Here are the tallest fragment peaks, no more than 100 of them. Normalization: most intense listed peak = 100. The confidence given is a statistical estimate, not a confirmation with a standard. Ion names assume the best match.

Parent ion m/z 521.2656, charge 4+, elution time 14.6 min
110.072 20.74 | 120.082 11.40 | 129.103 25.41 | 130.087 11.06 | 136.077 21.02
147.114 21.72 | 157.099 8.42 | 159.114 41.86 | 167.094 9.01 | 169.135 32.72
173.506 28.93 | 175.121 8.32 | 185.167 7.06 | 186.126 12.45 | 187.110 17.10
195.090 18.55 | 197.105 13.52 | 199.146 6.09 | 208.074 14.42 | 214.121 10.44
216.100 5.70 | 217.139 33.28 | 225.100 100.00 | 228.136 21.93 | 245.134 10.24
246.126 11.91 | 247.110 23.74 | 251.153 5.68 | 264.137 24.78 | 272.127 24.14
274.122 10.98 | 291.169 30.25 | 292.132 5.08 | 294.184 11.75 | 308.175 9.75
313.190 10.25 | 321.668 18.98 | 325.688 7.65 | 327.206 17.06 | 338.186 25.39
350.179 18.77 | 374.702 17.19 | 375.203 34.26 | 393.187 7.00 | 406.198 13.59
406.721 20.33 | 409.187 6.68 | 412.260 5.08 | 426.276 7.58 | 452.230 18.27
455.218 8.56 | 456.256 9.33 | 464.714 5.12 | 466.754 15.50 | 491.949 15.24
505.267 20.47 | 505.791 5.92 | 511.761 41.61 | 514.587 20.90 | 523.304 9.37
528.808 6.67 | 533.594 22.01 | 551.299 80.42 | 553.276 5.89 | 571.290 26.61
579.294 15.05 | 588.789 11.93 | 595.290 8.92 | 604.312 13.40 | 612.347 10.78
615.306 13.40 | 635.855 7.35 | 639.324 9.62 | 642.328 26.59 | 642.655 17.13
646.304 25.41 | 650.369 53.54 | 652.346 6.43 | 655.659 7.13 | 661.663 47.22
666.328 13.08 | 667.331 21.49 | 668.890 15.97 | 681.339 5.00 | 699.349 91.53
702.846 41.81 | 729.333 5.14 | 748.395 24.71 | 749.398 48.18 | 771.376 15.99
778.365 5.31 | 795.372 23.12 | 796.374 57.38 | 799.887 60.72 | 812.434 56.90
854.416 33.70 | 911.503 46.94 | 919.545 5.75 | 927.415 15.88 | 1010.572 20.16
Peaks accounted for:
175.121  y1 +R
466.754  y9++
588.789  y11++ +ED
646.304  y12++ +D
702.846  y13++ +L
771.376  y14++ +H
514.587  y14+++
799.887  y15++ +G
533.594  y15+++
571.290  y16+++ +L
604.312  y17+++ +V
642.655  y18+++ +D
661.663  y19+++ +G
157.099  b2 +VG
272.127  b3 +D
129.103  a2
308.175  internal LGH
110.072  immonium H
Putative IDs:
1) VGDVLGHLDEDTATSSGRPR [0.99]
Modifications: none
Chemical formula: C85H140N28O33
Calculated mass: 2081.0138 Da
Precursor error: +9.4 ppm
Explained intensity: 20%
Bond coverage: 11 of 19
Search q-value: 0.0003
From protein: E3 ubiquitin-protein ligase RSP5 (RSP5, P39940)
Location: 91-110

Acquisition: The sample was obtained from Saccharomyces cerevisiae. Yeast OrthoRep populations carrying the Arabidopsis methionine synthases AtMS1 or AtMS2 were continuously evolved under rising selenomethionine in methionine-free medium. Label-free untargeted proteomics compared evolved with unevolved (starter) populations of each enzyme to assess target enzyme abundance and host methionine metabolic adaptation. Sample conditions: method: nano C18 LC, Orbitrap Fusion DDA, label-free. Peptides were produced with trypsin as the protease. Precursor fragmentation: HCD.